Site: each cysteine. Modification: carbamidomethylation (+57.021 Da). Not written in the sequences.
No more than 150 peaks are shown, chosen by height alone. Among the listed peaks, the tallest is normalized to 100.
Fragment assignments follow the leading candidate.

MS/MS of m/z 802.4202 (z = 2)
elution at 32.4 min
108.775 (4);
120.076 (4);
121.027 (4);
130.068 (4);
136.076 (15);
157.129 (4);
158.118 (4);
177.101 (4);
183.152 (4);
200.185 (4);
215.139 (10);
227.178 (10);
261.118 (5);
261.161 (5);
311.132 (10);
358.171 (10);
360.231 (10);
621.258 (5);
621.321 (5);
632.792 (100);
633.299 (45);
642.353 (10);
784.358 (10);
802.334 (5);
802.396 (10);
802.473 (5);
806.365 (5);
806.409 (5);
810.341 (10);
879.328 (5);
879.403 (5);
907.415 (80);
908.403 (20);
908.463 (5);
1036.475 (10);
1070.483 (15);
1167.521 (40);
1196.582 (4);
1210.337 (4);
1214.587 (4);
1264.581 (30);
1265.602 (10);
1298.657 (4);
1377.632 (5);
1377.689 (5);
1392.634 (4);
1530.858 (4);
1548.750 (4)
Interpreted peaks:
136.076  Imm-Y
227.178  b2
632.792  y11 2+
633.299  y11 2+ isotope
907.415  y8
1070.483  y9
1167.521  y10
1264.581  y11
1377.689  y12
Ranking:
1. LILPPYPGTSMCVR - fairly confident, 90%
Molecular formula: C72H118N18O19S2
Monoisotopic mass: 1602.8262 Da
Explained intensity: 58%

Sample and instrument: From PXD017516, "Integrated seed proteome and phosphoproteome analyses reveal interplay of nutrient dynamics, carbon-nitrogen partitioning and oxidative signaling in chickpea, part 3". Biological source: Cicer arietinum. Phosphoproteome study of chickpea seeds across three sequential developmental phases (nutrient synthesis, accumulation and utilization), spanning the photoheterotrophic developing seed to mature and germinating seeds. TiO2-enriched phosphopeptides from each phase were analysed in triplicate. The sample: material: seed; extract: TiO2 phosphopeptide enrichment. The protease used was trypsin. The instrument in this experiment was TripleTOF 6600.